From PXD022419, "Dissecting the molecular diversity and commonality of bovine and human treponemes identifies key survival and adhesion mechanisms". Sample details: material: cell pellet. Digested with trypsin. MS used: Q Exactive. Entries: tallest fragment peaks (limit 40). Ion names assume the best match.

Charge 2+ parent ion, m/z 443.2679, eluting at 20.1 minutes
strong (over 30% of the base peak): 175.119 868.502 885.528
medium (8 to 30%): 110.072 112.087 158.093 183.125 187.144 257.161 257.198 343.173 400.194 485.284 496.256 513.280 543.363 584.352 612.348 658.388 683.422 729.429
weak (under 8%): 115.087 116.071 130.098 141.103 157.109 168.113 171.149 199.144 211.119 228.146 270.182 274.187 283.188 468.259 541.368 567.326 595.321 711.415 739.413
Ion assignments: immonium R-NH3 = 112.087 | y1-H2O = 157.109 | y1-NH3 = 158.093 | int. VV-CO = 171.149 | y1 = 175.119 | int. VV = 199.144 | b2-NH3 = 211.119 | b2 = 228.146 | y2-NH3 = 257.161 | int. GIV = 270.182 | y2 = 274.187 | b3 = 343.173 | b4 = 400.194 | a5 = 485.284 | b5-NH3 = 496.256 | b5 = 513.280 | y5 = 543.363 | a6 = 584.352 | b6-NH3 = 595.321 | b6 = 612.348 | y6 = 658.388 | a7 = 683.422 | b7 = 711.415 | y7 = 729.429 | prec = 885.528
Plausible peptides: {"RADGIVVR": "secure, 99%"}
Mods: none
Molecular formula: C37H68N14O11
Calculated mass: 884.5192 Da
Share of listed intensity explained: 77%
Bond coverage: 7 of 7
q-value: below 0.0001